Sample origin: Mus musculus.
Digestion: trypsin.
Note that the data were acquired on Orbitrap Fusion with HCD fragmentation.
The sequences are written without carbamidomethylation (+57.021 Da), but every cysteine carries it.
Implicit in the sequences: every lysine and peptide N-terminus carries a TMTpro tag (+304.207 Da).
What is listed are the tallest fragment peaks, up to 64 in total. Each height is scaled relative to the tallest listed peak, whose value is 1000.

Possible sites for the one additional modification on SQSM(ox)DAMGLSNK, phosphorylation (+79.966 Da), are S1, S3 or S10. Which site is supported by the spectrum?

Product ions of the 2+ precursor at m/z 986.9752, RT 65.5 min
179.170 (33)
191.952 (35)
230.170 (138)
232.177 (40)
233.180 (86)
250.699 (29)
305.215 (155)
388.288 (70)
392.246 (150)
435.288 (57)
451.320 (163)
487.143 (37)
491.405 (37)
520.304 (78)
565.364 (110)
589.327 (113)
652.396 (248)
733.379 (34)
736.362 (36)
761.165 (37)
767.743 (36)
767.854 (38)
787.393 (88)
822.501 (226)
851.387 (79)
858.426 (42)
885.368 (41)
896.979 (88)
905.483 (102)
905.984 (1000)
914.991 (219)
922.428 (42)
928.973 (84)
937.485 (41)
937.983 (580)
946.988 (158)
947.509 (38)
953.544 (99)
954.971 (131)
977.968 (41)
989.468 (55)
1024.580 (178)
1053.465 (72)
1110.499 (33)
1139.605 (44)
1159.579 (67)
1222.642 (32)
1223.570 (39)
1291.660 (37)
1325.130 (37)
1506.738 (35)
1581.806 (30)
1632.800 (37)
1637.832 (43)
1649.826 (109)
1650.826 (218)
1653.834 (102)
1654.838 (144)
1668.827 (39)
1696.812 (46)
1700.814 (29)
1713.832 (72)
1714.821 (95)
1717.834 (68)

The observation of b1 at 392.246 and b2 at 520.304 is consistent with S3 and inconsistent with S1. Evidence: y3 at 652.396, y5 at 822.501 and y7 at 1024.580. Fits S3. Does not fit S10. SQS(ph)M(ox)DAMGLSNK, modified at S3.

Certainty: secure, 99%
Fragment matches: y1 +K at 451.320, y2 +N at 565.364, y3 +S at 652.396, y5 +GL at 822.501, y6 +M at 953.544, y7 +A at 1024.580, y8 +D at 1139.605, b1 +S at 392.246, b2 +Q at 520.304, y9-CH4SO at 1222.642, b3-H3PO4 at 589.327, b4-H3PO4 at 736.362, b5-H3PO4 at 851.387, b5-CH4SO at 885.368, b6-H3PO4 at 922.428, b7-H3PO4 at 1053.465, b8-H3PO4 at 1110.499, b9-H3PO4 at 1223.570, precursor-H3PO4²⁺ at 937.983, precursor-CH4SO²⁺ at 954.971, precursor-H2O²⁺ at 977.968, whole tag at 305.215